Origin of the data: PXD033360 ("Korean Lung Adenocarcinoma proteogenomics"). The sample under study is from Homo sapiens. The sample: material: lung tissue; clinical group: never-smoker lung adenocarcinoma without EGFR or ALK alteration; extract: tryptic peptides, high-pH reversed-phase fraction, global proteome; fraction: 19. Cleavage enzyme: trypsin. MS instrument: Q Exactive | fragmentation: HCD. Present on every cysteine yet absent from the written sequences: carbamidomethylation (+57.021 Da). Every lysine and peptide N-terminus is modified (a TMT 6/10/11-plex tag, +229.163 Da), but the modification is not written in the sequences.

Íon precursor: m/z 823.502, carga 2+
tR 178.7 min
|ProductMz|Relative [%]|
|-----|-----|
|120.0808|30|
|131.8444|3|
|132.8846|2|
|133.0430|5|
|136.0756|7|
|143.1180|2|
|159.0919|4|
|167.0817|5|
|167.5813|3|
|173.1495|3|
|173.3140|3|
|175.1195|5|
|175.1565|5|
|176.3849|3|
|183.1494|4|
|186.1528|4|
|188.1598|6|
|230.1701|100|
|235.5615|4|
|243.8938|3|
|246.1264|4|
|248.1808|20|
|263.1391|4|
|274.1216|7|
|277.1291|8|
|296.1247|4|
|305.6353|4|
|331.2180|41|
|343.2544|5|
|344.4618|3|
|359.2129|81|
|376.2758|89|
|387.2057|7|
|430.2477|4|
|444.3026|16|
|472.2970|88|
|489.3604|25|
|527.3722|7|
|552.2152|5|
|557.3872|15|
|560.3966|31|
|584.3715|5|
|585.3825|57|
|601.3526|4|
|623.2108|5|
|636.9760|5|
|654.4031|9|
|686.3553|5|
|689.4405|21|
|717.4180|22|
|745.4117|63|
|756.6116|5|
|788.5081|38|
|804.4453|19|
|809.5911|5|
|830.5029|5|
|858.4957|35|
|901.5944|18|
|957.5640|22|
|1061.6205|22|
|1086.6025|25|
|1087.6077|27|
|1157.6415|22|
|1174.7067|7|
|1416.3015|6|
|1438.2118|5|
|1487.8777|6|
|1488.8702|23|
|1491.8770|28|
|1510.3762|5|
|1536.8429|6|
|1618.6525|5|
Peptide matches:
  ELLCIVEALK, high
Explained intensity: 74%
Backbone bonds with an ion: 9 of 9
Source protein: CD2-associated protein (CD2AP, Q9Y5K6)
Organism: Homo sapiens
Order not shown by the fragments: none
What each peak is: 133.0430 imm C(cam), 230.1701 cleaved tag, 246.1264 LC-CO internal, 274.1216 LC internal, 331.2180 a1, 359.2129 b1, 376.2758 y1, 387.2057 LLC internal, 444.3026 a2, 472.2970 b2, 489.3604 y2, 557.3872 a3, 560.3966 y3, 585.3825 b3, 689.4405 y4, 717.4180 a4, 745.4117 b4, 788.5081 y5, 830.5029 a5, 858.4957 b5, 901.5944 y6, 957.5640 b6, 1061.6205 y7, 1086.6025 b7, 1087.6077 b7 13C, 1157.6415 b8, 1174.7067 y8